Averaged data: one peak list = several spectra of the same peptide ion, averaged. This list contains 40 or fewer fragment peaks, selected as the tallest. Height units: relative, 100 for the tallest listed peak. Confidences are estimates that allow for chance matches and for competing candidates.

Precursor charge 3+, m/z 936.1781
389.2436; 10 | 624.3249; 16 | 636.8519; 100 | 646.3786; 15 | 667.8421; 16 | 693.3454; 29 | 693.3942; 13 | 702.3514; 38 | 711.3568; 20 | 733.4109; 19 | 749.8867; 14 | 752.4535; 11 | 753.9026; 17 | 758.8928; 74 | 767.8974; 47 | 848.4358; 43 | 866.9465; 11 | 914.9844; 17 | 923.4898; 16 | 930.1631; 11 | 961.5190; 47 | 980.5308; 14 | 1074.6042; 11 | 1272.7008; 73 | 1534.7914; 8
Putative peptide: VAGKPLSVSSSAYSSLPTIIDSGTVITR (strong)
Monoisotopic mass: 2805.5124 Da | Explained intensity: 89% | Backbone bonds with an ion: 11 of 27
Annotated peaks: 389.24 is y3; 646.38 is y6; 733.41 is y7; 848.44 is y8; 961.52 is y9; 1074.60 is y10; 1272.70 is y12; 636.85 is y12(2+); 693.39 is y13(2+); 752.45 is b8; 624.32 is b13(2+); 667.84 is b14(2+); 711.36 is b15(2+); 1534.79 is b16; 767.90 is b16(2+); 866.95 is b18(2+); 923.49 is b19(2+); 702.35 is b15-H2O(2+); 758.89 is b16-H2O(2+); 914.98 is b19-NH3(2+); 930.16 is parent-H2O(3+)

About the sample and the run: The sample was obtained from Zea mays. Fragmentation method: CID.